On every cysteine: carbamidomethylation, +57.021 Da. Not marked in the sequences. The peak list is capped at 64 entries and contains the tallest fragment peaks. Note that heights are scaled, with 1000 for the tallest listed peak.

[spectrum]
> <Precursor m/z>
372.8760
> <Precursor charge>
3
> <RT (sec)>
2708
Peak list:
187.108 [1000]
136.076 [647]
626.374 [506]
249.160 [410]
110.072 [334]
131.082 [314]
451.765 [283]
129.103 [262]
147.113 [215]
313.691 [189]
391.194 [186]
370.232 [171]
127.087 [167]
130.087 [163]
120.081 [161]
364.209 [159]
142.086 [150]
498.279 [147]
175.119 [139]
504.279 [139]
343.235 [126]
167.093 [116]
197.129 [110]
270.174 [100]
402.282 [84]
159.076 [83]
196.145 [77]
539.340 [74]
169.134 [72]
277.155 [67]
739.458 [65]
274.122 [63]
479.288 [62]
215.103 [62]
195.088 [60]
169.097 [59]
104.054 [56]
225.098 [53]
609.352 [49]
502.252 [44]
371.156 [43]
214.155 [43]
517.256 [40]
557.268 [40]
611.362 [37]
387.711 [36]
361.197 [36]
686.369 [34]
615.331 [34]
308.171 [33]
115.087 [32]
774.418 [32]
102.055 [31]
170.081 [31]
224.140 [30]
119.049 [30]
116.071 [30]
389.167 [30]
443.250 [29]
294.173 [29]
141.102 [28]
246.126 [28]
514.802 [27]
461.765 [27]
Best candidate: DVYISHVRK
Estimated probability: 0.99
Modifications: none | Monoisotopic mass: 1115.6087 Da | Explained intensity: 59% | Bonds covered: 6 of 8 | Protein: Zinc finger protein 532 (ZNF532, Q9HCE3) | Protein positions: 1038-1046 | Protein's organism: Homo sapiens | Residues the ladder does not order: D1-V2, V7-R8
Annotated peaks:
110.072 → Imm-H
129.103 → y1-H2O
130.087 → y1-NH3
136.076 → Imm-Y
147.113 → y1
187.108 → a2
215.103 → b2
225.098 → SH internal
249.160 → YI-CO internal
270.174 → y4++
277.155 → YI internal
313.691 → y5++
370.232 → y6++
402.282 → y3
443.250 → y7-NH3++
451.765 → y7++
539.340 → y4
609.352 → y5-NH3
626.374 → y5
739.458 → y6

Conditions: Sample origin: Homo sapiens. Recorded for this sample: material: cells; extract: HLA class I bound peptides (immunoprecipitation); fraction: SCX fraction 3. Acquired with HCD fragmentation.